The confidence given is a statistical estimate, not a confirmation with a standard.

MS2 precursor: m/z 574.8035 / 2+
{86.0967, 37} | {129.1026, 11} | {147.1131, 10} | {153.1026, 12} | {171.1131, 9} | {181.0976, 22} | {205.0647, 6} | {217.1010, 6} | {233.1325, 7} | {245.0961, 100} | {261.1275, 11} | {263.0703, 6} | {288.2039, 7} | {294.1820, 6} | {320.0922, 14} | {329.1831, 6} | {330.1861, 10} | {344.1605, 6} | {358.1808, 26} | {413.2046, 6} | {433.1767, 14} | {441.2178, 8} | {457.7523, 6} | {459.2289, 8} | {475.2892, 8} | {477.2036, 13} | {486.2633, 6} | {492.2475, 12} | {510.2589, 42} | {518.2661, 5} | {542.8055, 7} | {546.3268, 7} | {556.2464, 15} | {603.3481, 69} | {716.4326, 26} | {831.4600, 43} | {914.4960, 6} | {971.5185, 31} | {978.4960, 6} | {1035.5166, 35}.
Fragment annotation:
147.1131  y1+
475.2892  y4+
546.3268  y5+
603.3481  y6+
716.4326  y7+
831.4600  y8+
978.4960  y9+
1035.5166  y10+
518.2661  y10++
171.1131  b2+
433.1767  b4+
129.1026  y1-H2O+
914.4960  y9-CH4SO+
971.5185  y10-CH4SO+
486.2633  y10-CH4SO++
153.1026  b2-H2O+
542.8055  precursor-CH4SO++
205.0647  int GM[Oxidation]
263.0703  int M[Oxidation]D
320.0922  int GM[Oxidation]D
329.1831  int NTL
344.1605  int GANT
86.0967  immonium L/I
ID: IGM[Oxidation]DIGANTLK
Estimated confidence: 0.99
PTMs: oxidation on M3; Chemical formula: C48H85N13O17S; Calculated mass: 1147.5907 Da; Explained intensity: 56%; Backbone bonds with an ion: 8 of 10; Precursor neutral mass: 1147.592 Da

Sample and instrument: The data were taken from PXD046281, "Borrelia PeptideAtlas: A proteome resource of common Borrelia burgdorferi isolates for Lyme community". The sample analysed here came from Borreliella burgdorferi. Experimental condition: run type: fraction series; strain: B31-5A4; extract: total proteome, high pH reversed-phase fractionation; fraction: fraction 14.